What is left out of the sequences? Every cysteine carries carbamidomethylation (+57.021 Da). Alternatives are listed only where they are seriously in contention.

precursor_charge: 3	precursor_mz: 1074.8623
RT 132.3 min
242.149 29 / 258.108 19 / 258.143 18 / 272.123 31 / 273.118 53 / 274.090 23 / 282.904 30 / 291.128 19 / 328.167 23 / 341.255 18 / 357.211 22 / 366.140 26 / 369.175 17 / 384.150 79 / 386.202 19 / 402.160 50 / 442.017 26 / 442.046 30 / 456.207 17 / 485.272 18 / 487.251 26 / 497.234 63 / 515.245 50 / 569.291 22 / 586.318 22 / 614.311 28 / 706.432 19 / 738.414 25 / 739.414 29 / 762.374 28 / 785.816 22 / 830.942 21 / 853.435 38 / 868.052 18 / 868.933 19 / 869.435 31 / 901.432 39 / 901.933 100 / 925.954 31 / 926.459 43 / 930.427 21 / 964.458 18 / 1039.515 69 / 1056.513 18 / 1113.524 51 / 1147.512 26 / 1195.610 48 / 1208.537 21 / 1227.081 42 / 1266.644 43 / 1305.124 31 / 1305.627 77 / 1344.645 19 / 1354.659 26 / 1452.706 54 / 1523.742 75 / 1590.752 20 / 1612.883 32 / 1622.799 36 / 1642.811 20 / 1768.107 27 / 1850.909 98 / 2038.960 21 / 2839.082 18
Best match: ESGQLVGVDLSTGEPMVAGEAGVWDNYSVKK (prob. 0.90)
PTMs: none
Formula: C140H220N36O49S
Calculated mass: 3221.5551 Da
Error: +3.1 ppm
Intensity explained: 58%
Cleavages seen: 13 of 30
From protein: Chaperonin containing TCP1, subunit 6A (zeta 1) (CCT6B, A0A671X5C7)
Protein positions: 485-515
Neutral mass: 3221.565 Da
Fragment ions: 1850.909 = y17 | 384.150 = b4-H2O | 1305.627 = y25++ 13C | 1523.742 = y14 | 1039.515 = y8 | 497.234 = b5-H2O | 1452.706 = y13 | 273.118 = int(SGQ) | 515.245 = b5 | 402.160 = b4 | 1195.610 = y10 | 1266.644 = y11 | 926.459 = y17++ 13C | 1227.081 = y23++ | 853.435 = y7 | 1622.799 = y15 | 272.123 = int(GVD) | 925.954 = y17++ | 1305.124 = y25++ | 242.149 = int(QL) | 614.311 = b6 | 762.374 = y14++ | 1354.659 = y26++ | 487.251 = a5 | 738.414 = y6 | 328.167 = int(PMV) | 586.318 = a6 | 386.202 = int(SGQL) | 258.108 = int(AGE)

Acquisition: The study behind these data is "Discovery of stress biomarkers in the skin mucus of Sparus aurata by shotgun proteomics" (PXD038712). The biological source of the sample is Sparus aurata. Proteolytic enzyme: trypsin. Instrument for these spectra: Q Exactive.